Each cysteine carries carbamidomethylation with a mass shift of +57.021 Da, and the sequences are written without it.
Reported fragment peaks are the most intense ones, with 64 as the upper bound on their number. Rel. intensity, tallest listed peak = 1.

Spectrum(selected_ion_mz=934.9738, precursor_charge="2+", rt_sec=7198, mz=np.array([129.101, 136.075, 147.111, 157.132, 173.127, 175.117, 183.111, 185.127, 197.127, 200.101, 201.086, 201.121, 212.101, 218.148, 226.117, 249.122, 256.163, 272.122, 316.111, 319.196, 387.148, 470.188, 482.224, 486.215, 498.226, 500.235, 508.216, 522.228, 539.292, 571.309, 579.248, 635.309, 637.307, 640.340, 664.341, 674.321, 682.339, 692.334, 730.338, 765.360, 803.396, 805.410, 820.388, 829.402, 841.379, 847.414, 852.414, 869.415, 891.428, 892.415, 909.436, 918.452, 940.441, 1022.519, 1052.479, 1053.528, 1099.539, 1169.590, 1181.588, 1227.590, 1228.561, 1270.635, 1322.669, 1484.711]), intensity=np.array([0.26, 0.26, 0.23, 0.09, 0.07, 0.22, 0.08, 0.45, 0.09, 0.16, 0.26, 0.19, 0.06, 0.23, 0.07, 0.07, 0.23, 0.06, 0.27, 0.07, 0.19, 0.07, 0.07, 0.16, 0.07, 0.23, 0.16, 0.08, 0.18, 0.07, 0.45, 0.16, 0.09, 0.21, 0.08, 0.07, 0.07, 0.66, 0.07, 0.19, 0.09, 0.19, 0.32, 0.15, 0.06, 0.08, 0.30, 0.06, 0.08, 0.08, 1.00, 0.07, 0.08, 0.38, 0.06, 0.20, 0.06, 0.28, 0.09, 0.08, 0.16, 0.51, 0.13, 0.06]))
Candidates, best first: {"LAAEDVTFIGPDTHAIQA": "99%"}
Modifications: none | Monoisotopic mass: 1867.9316 Da | Share of listed intensity explained: 53% | Cleavages seen: 10 of 17 | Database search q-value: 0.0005 | Protein: Propionyl-CoA carboxylase alpha chain, mitochondrial (Pcca, Q91ZA3) | Protein positions: 152-169 | Species: Mus musculus | Measured neutral mass: 1867.933 Da | Peptide ends: one end was not made by the enzyme
Peak identities:
y5 539.292
y6 640.340
y8 852.414
y9 909.436
y10 1022.519
y11 1169.590
y12 1270.635
b2 185.127
b3 256.163
b5 500.235
b8 847.414
y2-H2O 200.101
y2-NH3 201.086
y9-H2O 891.428
y9-NH3 892.415
y17-H2O++ 869.415
b5-H2O 482.224
b7-H2O 682.339
b8-H2O 829.402
a2 157.132
VT-CO internal 173.127
VT-H2O internal 183.111
VT internal 201.121
TF internal 249.122
AAE internal 272.122
AED internal 316.111
AAED internal 387.148
PDTHA internal 522.228
PDTHAI internal 635.309

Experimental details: The sample was taken from Mus musculus. Cleaved with trypsin. Instrument: Q Exactive, HCD.